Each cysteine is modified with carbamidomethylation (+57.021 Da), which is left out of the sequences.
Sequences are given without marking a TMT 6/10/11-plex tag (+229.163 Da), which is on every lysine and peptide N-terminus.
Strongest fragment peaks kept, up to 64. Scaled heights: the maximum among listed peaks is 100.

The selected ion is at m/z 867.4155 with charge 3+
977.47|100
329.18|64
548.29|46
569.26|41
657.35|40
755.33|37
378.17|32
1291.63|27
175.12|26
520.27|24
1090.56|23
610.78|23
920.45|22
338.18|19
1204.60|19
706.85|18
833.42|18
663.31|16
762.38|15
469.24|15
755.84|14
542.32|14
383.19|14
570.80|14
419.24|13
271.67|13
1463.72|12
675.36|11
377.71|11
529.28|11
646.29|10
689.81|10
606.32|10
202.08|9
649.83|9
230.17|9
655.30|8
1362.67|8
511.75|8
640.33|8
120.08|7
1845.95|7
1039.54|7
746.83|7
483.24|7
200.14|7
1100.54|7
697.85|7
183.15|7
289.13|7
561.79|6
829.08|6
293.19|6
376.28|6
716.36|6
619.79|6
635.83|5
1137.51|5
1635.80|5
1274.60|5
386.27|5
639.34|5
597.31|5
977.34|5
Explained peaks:
175.12	y(1)
419.24	y(3)
548.29	y(4)
663.31	y(5)
762.38	y(6)
833.42	y(7)
920.45	y(8)
977.47	y(9)
1090.56	y(10)
1204.60	y(11)
1291.63	y(12)
1362.67	y(13)
1463.72	y(14)
386.27	b(1)
755.33	b(4)
378.17	b(4)^2
483.24	b(6)^2
511.75	b(7)^2
1137.51	b(8)
569.26	b(8)^2
619.79	b(9)^2
655.30	b(10)^2
755.84	b(12)^2
289.13	y(2)-17
1274.60	y(12)-17
542.32	b(3)-98
271.67	b(3)-98^2
657.35	b(4)-98
329.18	b(4)-98^2
377.71	b(5)-98^2
1039.54	b(8)-98
520.27	b(8)-98^2
570.80	b(9)-98^2
610.78	b(9)-18^2
606.32	b(10)-98^2
649.83	b(11)-98^2
689.81	b(11)-18^2
706.85	b(12)-98^2
746.83	b(12)-18^2
202.08	int. SN
383.19	int. DPLG
230.17	intact tag
Peptide call: RSS[Phospho]DPLGDTASNLGSAVDELMR [possible] / RS[Phospho]SDPLGDTASNLGSAVDELMR [possible]
Observed mass: 2599.225 Da

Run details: Species: Rattus norvegicus. The sample: strain: INS-1E; material: cell lysate; medium: Krebs-Ringer bicarbonate HEPES buffer; extract: TiO2 phosphopeptide-enriched; multiplexed conditions: high glucose 16.7 mM and low glucose 2.5 mM at 5, 30 and 60 min. Peptides were produced with trypsin as the protease. The instrument in this experiment was LTQ Orbitrap Elite.